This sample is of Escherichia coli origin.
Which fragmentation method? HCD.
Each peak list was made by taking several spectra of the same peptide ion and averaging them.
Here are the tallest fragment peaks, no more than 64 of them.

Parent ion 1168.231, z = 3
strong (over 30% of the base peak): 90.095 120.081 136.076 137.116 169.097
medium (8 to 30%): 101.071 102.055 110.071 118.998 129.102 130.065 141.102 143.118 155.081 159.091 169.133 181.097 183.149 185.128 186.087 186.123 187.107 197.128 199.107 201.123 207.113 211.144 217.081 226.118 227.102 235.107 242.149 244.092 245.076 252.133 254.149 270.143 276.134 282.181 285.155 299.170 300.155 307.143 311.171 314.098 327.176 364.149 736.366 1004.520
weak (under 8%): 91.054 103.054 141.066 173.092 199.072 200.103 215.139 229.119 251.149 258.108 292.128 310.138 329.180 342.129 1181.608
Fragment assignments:
101.071  immonium Q
110.071  immonium H
129.102  y_1-H2O
186.087  b_2
252.133  y_4-H2O++
285.155  b_3
307.143  y_2
736.366  y_7
Best hit: ANVSQVMHIIGDVAGRDCVLVDDMIDTGGTLC[Carbamidomethyl]K
Reliability: 60%